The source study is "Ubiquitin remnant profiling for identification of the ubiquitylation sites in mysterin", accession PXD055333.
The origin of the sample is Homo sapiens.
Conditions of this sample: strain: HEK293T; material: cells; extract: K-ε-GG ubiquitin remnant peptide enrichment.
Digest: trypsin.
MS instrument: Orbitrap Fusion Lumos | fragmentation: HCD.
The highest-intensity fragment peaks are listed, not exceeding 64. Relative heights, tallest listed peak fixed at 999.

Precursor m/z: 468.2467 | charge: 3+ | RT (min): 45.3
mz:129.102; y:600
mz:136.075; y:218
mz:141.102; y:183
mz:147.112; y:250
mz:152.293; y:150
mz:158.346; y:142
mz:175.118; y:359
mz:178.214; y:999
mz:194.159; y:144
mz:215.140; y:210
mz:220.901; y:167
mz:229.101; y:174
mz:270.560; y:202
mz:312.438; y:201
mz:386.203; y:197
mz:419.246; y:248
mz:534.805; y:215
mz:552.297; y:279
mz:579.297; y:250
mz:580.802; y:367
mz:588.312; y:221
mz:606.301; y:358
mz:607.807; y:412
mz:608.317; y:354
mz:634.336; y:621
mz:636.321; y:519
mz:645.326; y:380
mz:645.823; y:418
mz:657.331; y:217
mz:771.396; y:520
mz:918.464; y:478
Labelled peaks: 175.118 y1, 215.140 a2, 386.203 y6 2+, 419.246 y3, 580.802 y8 2+, 606.301 b9-NH3 2+, 634.336 y5, 636.321 y9-H2O 2+, 645.326 y9 2+, 645.823 y9 2+ isotope, 771.396 y6, 918.464 y7
Peptide: IEK(+114.04)FHSQLMR
Conf.: firm
Other candidates: none in contention
Modified residues: a diglycine remnant of ubiquitin on K3; Precursor mass error: -0.3 ppm; Share of listed intensity explained: 47%; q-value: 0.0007; Measured neutral mass: 1401.718 Da; Stretches of unproven order: S6-Q7, L8-M9